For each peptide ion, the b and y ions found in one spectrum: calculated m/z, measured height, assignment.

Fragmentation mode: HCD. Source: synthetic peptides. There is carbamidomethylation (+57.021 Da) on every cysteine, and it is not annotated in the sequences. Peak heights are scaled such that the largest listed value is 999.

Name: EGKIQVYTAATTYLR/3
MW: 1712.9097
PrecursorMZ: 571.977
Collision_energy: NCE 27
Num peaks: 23
175.12 20 y1
288.20 84 y2
315.17 23 b3
327.18 37 y5++
328.19 33 b6++
409.72 76 b7++
428.25 30 b4
460.25 147 b8++
495.77 97 b9++
531.28 31 b10++
552.31 485 y4
556.31 118 b5
581.81 31 b11++
653.36 999 y5
655.38 403 b6
724.40 929 y6
795.44 649 y7
818.44 131 b7
896.48 633 y8
919.49 97 b8
990.53 100 b9
1059.55 86 y9
1061.56 38 b10

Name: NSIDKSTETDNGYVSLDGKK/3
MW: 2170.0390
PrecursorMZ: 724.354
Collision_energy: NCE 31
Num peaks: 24
147.11 358 y1
202.08 358 b2
315.17 181 b3
332.23 254 y3
447.26 234 y4
483.77 76 y9++
540.79 70 y10++
546.25 86 b10++
560.34 140 y5
631.78 183 b12++
647.37 999 y6
713.31 71 b13++
746.44 867 y7
807.39 94 y15++
871.43 109 y16++
875.41 108 b8
909.50 219 y8
928.95 144 y17++
966.53 352 y9
976.46 111 b9
985.49 110 y18++
1080.57 162 y10
1091.49 214 b10
1262.55 155 b12

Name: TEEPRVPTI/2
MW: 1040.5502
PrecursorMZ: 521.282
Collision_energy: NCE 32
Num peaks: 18
132.10 92 y1
231.10 540 b2
233.15 27 y2
330.20 81 y3
341.72 14 y6++
356.68 22 b6++
360.14 54 b3
405.21 15 b7++
429.27 7 y4
455.74 8 b8++
585.37 27 y5
613.29 67 b5
682.42 999 y6
712.36 107 b6
809.42 11 b7
811.47 455 y7
910.46 100 b8
940.51 69 y8

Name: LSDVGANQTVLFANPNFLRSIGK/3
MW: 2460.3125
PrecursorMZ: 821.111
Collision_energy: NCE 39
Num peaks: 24
147.11 168 y1
201.12 483 b2
204.13 221 y2
316.15 952 b3
317.22 44 y3
404.25 83 y4
415.22 39 b4
516.30 200 y9++
560.35 169 y5
573.32 71 y10++
657.32 55 b7
673.44 145 y6
682.38 84 y12++
738.92 49 y13++
820.50 164 y7
934.55 146 y8
985.49 41 b10
1031.60 999 y9
1145.64 407 y10
1216.68 530 y11
1363.75 475 y12
1476.83 494 y13
1575.90 146 y14
1676.95 97 y15

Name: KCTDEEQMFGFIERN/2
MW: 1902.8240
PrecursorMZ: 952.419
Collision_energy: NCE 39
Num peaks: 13
133.06 119 y1
289.13 664 b2
289.16 571 y2
418.20 298 y3
505.21 310 b4
531.29 228 y4
678.36 178 y5
735.38 763 y6
882.45 999 y7
1013.49 616 y8
1141.55 469 y9
1270.59 366 y10
1399.63 201 y11

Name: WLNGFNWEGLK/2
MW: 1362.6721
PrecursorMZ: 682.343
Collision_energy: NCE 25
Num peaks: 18
147.11 79 y1
300.17 312 b2
317.22 78 y3
414.21 82 b3
446.26 54 y4
471.24 16 b4
532.76 29 y9++
589.30 27 y10++
618.30 21 b5
632.34 35 y5
746.38 107 y6
893.45 63 y7
918.43 17 b7
950.47 264 y8
1047.47 71 b8
1064.52 999 y9
1177.60 150 y10
1217.57 25 b10

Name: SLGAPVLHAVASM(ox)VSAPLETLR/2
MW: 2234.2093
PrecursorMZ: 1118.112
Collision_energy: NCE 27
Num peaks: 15
389.25 175 y3
728.43 336 y6
775.45 226 b8
799.42 228 y15++
846.48 315 b9
855.96 217 y16++
886.50 270 y8
945.55 266 b10
954.02 999 y18++
1018.05 250 y20++
1219.64 218 y11
1290.67 330 y12
1389.74 178 y13
1460.78 375 y14
1597.84 397 y15

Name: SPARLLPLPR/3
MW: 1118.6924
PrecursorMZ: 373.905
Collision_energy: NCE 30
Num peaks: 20
136.59 4 y2++
175.12 140 y1
185.09 29 b2
206.62 61 b4++
241.66 139 y4++
263.16 57 b5++
272.17 416 y2
319.70 40 b6++
368.23 32 b7++
385.26 114 y3
412.23 214 b4
432.79 16 y7++
468.31 332 y8++
473.30 3 b9++
482.31 999 y4
516.84 271 y9++
525.31 239 b5
595.39 24 y5
638.40 145 b6
708.48 23 y6

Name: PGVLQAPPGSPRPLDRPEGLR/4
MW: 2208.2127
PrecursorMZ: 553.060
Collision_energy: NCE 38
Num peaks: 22
155.08 805 b2
175.12 244 y1
254.15 484 b3
345.22 47 y3
364.21 180 y6++
367.23 54 b4
495.29 43 b5
516.29 145 y14+++
526.80 47 y9++
548.64 999 y15+++
566.33 39 b6
571.32 104 y5
572.32 444 y16+++
615.00 170 y17+++
622.34 55 b18+++
652.70 189 y18+++
653.37 159 y11++
704.73 66 y20+++
727.42 84 y6
773.93 230 y14++
822.45 264 y15++
857.97 77 y16++